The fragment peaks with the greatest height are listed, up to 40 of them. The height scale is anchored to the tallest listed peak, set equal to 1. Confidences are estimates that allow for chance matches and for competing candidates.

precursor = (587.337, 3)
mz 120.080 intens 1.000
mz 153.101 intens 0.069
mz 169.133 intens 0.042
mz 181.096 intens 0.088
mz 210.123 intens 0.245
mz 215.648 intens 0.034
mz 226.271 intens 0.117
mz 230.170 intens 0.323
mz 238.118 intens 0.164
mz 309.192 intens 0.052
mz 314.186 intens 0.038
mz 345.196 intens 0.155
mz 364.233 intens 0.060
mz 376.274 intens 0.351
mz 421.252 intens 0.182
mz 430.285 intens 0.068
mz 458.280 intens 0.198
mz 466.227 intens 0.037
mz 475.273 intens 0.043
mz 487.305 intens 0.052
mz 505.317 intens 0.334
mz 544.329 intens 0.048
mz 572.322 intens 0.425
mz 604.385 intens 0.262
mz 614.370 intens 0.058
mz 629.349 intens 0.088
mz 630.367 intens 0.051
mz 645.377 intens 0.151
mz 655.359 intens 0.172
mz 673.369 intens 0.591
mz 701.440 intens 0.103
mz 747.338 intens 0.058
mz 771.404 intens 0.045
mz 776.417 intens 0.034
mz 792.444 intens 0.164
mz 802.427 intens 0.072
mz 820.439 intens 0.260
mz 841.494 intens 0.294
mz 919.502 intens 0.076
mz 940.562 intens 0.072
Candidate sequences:
- (tmt)-DINTFVGT(-h2o)PVEK(tmt) 0.90
PTMs: a TMT 6/10/11-plex tag on the N-terminus, dehydration on T8 and a TMT 6/10/11-plex tag on K12
Chemical formula: C75[13C]8H132N16[15N]2O23
Intensity explained: 84%
Bonds covered: 10 of 11
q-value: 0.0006
Protein's organism: Homo sapiens
Precursor neutral mass: 1758.989 Da
Matched peaks:
mz 120.080 intens 1.000 Imm-F
mz 153.101 intens 0.069 int(T(-h2o)P-28)
mz 169.133 intens 0.042 none
mz 181.096 intens 0.088 int(T(-h2o)P)
mz 210.123 intens 0.245 none
mz 215.648 intens 0.034 none
mz 226.271 intens 0.117 none
mz 230.170 intens 0.323 tag ion
mz 238.118 intens 0.164 int(GT(-h2o)P)
mz 309.192 intens 0.052 none
mz 314.186 intens 0.038 none
mz 345.196 intens 0.155 b(1)
mz 364.233 intens 0.060 none
mz 376.274 intens 0.351 y(1)
mz 421.252 intens 0.182 y(6)^2
mz 430.285 intens 0.068 a(2)
mz 458.280 intens 0.198 b(2)
mz 466.227 intens 0.037 none
mz 475.273 intens 0.043 none
mz 487.305 intens 0.052 y(2)-18
mz 505.317 intens 0.334 y(2)
mz 544.329 intens 0.048 none
mz 572.322 intens 0.425 b(3)
mz 604.385 intens 0.262 y(3)
mz 614.370 intens 0.058 none
mz 629.349 intens 0.088 none
mz 630.367 intens 0.051 none
mz 645.377 intens 0.151 a(4)
mz 655.359 intens 0.172 b(4)-18
mz 673.369 intens 0.591 b(4)
mz 701.440 intens 0.103 y(4)
mz 747.338 intens 0.058 none
mz 771.404 intens 0.045 none
mz 776.417 intens 0.034 none
mz 792.444 intens 0.164 a(5)
mz 802.427 intens 0.072 b(5)-18
mz 820.439 intens 0.260 b(5)
mz 841.494 intens 0.294 y(6)
mz 919.502 intens 0.076 b(6)
mz 940.562 intens 0.072 y(7)

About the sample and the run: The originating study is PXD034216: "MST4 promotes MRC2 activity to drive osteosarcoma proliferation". Taxonomy: Homo sapiens. Experimental condition: strain: SaOS-2; material: osteosarcoma cells; tmt mix: MST4 overexpression and empty vector control, three replicates each. Proteins were digested with trypsin. Instrument: Orbitrap Fusion; fragmentation: HCD.